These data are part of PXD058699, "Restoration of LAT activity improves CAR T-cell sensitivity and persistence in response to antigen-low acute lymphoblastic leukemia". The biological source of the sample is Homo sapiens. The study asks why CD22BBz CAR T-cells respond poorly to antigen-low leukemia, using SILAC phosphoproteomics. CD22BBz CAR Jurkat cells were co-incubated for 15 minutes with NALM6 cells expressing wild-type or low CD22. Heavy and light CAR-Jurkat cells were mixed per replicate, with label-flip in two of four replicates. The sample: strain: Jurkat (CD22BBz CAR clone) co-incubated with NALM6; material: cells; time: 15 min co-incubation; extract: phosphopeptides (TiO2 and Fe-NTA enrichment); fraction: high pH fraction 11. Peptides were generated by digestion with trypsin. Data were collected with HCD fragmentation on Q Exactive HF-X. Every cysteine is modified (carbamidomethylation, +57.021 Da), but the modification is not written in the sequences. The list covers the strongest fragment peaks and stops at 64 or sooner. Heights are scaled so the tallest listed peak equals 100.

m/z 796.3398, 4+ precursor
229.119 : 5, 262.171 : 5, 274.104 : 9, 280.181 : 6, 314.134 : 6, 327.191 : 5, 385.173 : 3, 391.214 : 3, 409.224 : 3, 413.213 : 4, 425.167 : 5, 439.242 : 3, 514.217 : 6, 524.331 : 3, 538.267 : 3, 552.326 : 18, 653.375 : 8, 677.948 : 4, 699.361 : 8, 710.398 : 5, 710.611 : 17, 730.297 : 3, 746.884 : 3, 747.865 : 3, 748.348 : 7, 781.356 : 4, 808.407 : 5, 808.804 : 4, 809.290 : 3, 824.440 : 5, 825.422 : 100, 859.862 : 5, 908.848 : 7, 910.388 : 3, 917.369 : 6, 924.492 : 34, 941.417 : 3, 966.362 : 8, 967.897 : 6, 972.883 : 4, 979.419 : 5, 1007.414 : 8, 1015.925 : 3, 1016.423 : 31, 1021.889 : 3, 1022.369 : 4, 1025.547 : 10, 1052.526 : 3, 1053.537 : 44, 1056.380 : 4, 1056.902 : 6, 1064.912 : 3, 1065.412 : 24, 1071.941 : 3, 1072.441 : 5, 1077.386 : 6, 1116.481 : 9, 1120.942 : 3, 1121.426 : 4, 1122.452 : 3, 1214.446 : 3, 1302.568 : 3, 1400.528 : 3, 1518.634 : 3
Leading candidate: R(+6.02)EFITGDVEPTDAESEWHS(+79.97)ENEEEEK(+4.03)
Estimated probability: 0.99
Molecular formula: C124[13C]6H187[2H]4N34O57P
Calculated monoisotopic mass: 3181.3282 Da
Error: +0.6 ppm
Backbone bonds with an ion: 19 of 25
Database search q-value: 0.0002
Protein: Nucleosome assembly protein 1-like 4 (NAP1L4, Q99733)
Species: Homo sapiens
Order taken from the database: E2-F3, P10-T11, A13-E14, S15-E16, N21-E22, E25-K26
Peak annotations: 280.181: y2, 409.224: y3, 538.267: y4, 781.356: y6, 910.388: y7, 1077.386: y8, 1214.446: y9, 1400.528: y10, 808.804: y12^2+, 908.848: y14^2+, 966.362: y15^2+, 1065.412: y17^2+, 710.611: y17^3+, 1007.414: y25^3+, 439.242: b3, 552.326: b4, 653.375: b5, 327.191: b5^2+, 710.398: b6, 825.422: b7, 413.213: b7^2+, 924.492: b8, 1053.537: b9, 262.171: y2-H2O, 391.214: y3-H2O, 979.419: y8-H3PO4, 1116.481: y9-H3PO4, 1302.568: y10-H3PO4, 1518.634: y12-H3PO4, 859.862: y14-H3PO4^2+, 917.369: y15-H3PO4^2+, 967.897: y16-H3PO4^2+, 1016.423: y17-H3PO4^2+, 1056.902: y17-NH3^2+, 1120.942: y18-H2O^2+, 1121.426: y18-NH3^2+, 808.407: b7-NH3, 524.331: a4, 229.119: VE internal, 274.104: TGD internal, 314.134: PTD internal, 385.173: PTDA internal, 514.217: PTDAE internal